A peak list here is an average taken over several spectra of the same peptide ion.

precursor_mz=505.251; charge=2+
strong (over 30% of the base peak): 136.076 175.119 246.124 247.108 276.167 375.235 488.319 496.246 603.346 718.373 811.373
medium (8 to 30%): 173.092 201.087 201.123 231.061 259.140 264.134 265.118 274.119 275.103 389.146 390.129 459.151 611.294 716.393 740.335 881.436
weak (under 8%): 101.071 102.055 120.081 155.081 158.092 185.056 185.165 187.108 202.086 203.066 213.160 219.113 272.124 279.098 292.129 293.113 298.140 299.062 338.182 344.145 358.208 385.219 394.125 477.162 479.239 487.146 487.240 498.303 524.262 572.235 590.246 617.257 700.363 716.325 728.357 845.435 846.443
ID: QYDDIVTR [0.99]
Modifications: none
Calculated monoisotopic mass: 1008.4876 Da
Intensity explained: 65%
Cleavages seen: 7 of 7
Fragment assignments:
- a1, 101.07
- imm. Y, 136.08
- y1-NH3, 158.09
- y1, 175.12
- internal-IV-CO, 185.17
- internal-VT, 201.12
- internal-DD-CO, 203.07
- internal-IV, 213.16
- internal-DD, 231.06
- y2-NH3, 259.14
- a2, 264.13
- b2-H2O, 274.12
- b2-NH3, 275.10
- y2, 276.17
- internal-YD, 279.10
- b2, 292.13
- internal-DDI, 344.15
- y3-NH3, 358.21
- y3, 375.24
- b3-H2O, 389.15
- b3-NH3, 390.13
- internal-YDD, 394.13
- y4, 488.32
- p-H2O²⁺, 496.25
- y5, 603.35
- b5-H2O, 617.26
- y6-H2O, 700.36
- b6-H2O, 716.33
- y6, 718.37
- y7, 881.44

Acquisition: Source species: Homo sapiens. Tandem mass spectra were obtained by HCD.